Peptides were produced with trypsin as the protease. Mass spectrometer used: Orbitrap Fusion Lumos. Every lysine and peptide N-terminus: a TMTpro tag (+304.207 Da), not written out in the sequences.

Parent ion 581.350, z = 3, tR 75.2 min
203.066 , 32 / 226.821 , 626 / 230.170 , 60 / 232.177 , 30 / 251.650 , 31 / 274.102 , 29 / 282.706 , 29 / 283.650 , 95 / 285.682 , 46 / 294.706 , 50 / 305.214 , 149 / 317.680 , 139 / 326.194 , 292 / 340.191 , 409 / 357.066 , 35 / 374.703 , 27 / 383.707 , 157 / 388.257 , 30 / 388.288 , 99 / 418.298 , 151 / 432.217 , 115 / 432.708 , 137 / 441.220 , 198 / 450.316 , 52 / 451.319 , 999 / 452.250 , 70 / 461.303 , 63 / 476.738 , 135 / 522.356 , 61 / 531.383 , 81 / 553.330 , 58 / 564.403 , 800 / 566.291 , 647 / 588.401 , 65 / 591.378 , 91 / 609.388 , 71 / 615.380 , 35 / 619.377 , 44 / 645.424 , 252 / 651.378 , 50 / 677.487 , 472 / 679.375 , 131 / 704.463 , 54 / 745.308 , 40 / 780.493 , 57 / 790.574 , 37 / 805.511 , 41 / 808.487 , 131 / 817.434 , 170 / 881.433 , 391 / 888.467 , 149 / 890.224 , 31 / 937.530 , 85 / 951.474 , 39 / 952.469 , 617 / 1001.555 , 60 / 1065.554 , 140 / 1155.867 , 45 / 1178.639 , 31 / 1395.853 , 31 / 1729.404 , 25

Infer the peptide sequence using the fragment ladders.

Precursor record: m/z 581.350 | charge 3+ | neutral mass 1741.028 Da.

y series, C-terminal residue first, counted from water plus a proton (19.018):
y1 451.319: +432.301 = K(+304.21)
y2 564.403: +113.084 = L/I
y3 677.487: +113.084 = L/I
y4 790.574: +113.087 = L/I
The last y ion falls 951.46 short of MH+, which corresponds to a gap, left open

Stepping through the b ions from the N-terminus, beginning from a proton (1.007):
b1 452.250: +451.243 = M(+15.99) with the terminal +304.21
b2 566.291: +114.041 = N
b3 679.375: +113.084 = L/I
b5 881.433: +202.058 = a mass that would fit A + M, or C + V, or D + S
b6 952.469: +71.036 = A
b7 1065.554: +113.085 = L/I
b8 1178.639: +113.085 = L/I
From the final b ion to the whole peptide (MH+ minus water): 545.39 = a mass that would fit K(+304.21) + L/I

Result: M[+15.9949]NL[202.058]ALLLK, incomplete where a mass is shown. Each L may be isoleucine.

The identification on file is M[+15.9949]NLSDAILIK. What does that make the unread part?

SD weighs 202.059, for the gap of 202.058.
The peptide's calculated mass is 1741.030 Da.

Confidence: 99%
Matched peaks: 451.319 = y1, 564.403 = y2, 282.706 = y2^2, 677.487 = y3, 790.574 = y4, 452.250 = b1, 566.291 = b2, 679.375 = b3, 881.433 = b5, 952.469 = b6, 1065.554 = b7, 1178.639 = b8, 615.380 = b3-64, 817.434 = b5-64, 1001.555 = b7-64, 651.378 = a3, 203.066 = int. SD, 274.102 = int. SDA, 305.214 = whole tag